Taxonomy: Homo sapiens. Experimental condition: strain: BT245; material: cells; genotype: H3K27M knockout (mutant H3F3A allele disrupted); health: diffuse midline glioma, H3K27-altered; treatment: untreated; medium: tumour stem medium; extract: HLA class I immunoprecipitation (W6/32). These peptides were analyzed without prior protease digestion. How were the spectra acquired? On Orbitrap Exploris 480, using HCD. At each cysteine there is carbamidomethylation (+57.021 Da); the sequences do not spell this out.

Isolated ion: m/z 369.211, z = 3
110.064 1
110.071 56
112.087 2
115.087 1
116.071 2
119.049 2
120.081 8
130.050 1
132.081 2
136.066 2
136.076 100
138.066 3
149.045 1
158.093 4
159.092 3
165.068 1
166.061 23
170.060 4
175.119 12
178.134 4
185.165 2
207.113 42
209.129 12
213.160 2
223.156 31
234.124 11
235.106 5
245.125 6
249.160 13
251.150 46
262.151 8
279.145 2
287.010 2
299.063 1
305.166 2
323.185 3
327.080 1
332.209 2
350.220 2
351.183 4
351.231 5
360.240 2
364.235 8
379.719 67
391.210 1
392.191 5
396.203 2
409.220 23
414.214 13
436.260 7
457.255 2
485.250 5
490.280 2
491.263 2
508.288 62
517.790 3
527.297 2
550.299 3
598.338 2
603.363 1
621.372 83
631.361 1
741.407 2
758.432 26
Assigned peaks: 175.12 = y1 +R, 262.15 = y2 +S, 409.22 = y3 +F, 508.29 = y4 +V, 621.37 = y5 +I, 758.43 = y6 +H, 379.72 = y6++, 436.26 = y7++ +I, 517.79 = y8++ +Y, 235.11 = b2 +AY, 485.25 = b4 +IH, 598.34 = b5 +I, 158.09 = y1-NH3, 245.13 = y2-NH3, 391.21 = y3-H2O, 392.19 = y3-NH3, 490.28 = y4-H2O, 491.26 = y4-NH3, 603.36 = y5-H2O, 741.41 = y6-NH3, 234.12 = b4-H2O++, 457.26 = b8-H2O++, 207.11 = a2, 185.17 = internal IV-CO, 213.16 = internal IV, 223.16 = internal IH-CO, 251.15 = internal IH, 350.22 = internal HIV, 364.24 = internal IHI, 414.21 = internal YIH, 527.30 = internal YIHI, 110.07 = imm(H), 112.09 = imm(R-NH3), 120.08 = imm(F), 136.08 = imm(Y)
Best candidate: AYIHIVFSR (firm, 99%)
Elemental formula: C53H80N14O12; Calculated monoisotopic mass: 1104.6080 Da; Matched intensity: 86%; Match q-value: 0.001; Protein's organism: Homo sapiens; Residues whose order the peaks leave open: none